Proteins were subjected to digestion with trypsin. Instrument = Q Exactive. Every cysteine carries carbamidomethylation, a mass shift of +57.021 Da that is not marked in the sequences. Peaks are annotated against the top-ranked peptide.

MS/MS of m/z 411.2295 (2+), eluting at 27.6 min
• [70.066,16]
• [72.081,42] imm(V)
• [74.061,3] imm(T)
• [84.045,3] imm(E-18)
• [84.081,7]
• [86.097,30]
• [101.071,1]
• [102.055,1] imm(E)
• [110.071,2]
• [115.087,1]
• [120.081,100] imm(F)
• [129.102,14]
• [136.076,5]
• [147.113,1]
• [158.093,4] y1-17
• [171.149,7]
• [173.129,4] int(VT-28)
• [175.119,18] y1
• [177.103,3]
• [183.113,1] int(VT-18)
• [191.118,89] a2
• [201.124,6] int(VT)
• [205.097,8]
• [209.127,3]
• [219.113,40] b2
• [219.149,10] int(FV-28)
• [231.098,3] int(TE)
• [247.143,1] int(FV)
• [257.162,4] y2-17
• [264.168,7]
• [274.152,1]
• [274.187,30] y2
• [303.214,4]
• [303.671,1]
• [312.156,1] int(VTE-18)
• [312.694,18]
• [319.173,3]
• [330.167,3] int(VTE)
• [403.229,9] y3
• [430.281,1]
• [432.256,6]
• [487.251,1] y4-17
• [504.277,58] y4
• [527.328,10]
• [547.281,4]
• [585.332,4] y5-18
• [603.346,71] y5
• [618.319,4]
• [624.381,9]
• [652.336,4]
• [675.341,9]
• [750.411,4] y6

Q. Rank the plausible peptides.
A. AFVTEVR
Certainty: 99%
Could also be: nothing close

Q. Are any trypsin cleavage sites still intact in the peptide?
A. No missed sites.

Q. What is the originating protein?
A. Lysine decarboxylase (VL15_30245, A0A0J5WJ80, Burkholderia cepacia), residues 92 to 98; it is shared, with other genes numbering 4.

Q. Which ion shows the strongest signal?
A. The ion observed at m/z 120.081 is imm(F). It represents the immonium ion of phenylalanine.

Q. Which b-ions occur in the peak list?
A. b2.